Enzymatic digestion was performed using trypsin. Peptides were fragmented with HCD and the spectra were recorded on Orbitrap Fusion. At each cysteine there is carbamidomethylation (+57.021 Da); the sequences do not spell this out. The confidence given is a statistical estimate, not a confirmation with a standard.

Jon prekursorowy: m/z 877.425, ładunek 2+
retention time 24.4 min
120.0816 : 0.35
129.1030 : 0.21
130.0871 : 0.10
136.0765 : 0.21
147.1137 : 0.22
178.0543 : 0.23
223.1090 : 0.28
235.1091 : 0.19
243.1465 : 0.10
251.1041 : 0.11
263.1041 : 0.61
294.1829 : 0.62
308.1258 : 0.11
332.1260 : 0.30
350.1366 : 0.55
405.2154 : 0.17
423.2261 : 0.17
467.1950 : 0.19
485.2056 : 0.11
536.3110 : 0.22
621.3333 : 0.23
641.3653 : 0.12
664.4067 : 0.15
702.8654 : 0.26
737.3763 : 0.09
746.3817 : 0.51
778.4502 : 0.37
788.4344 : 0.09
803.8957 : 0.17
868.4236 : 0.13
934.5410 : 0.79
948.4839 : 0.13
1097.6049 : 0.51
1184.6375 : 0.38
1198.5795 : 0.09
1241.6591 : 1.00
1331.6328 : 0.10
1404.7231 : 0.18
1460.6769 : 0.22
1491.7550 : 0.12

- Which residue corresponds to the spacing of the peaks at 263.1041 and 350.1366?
  They sit 87.0325 apart, and that matches serine (S) (residue mass 87.0320).

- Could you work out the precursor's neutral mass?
  Taking the proton mass 1.00728 off the m/z and then multiplying by 2 gives 1752.835 Da.

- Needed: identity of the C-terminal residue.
  K = lysine.

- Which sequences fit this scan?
  FDSYGSYGVNKLEFK - 99%

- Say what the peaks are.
  120.0816 -> imm. F, 129.1030 -> y1-H2O+, 130.0871 -> y1-NH3+, 136.0765 -> imm. Y, 147.1137 -> y1+, 223.1090 -> internal-SY-CO, 235.1091 -> a2+, 243.1465 -> internal-NK, 251.1041 -> internal-SY, 263.1041 -> b2+, 294.1829 -> y2+, 308.1258 -> internal-SYG, 332.1260 -> b3-H2O+, 350.1366 -> b3+, 405.2154 -> y3-H2O+, 423.2261 -> y3+, 536.3110 -> y4+, 621.3333 -> y11++, 664.4067 -> y5+, 702.8654 -> y12++, 737.3763 -> y13-H2O++, 746.3817 -> y13++, 778.4502 -> y6+, 803.8957 -> y14++, 868.4236 -> precursor-H2O++, 934.5410 -> y8+, 1097.6049 -> y9+, 1184.6375 -> y10+, 1241.6591 -> y11+, 1331.6328 -> b12+, 1404.7231 -> y12+, 1460.6769 -> b13+, 1491.7550 -> y13+

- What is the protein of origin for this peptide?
  DUF4340 domain-containing protein (KsCSTR_20450, Q1Q2S8, Kuenenia stuttgartiensis), residues 331 to 345 (other genes whose proteins hold it: 1).

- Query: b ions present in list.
  b2, b3, b12 and b13.

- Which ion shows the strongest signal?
  The ion y11+ gives the peak at m/z 1241.6591; it corresponds to the last 11 residues (GSYGVNKLEFK), charge 1+.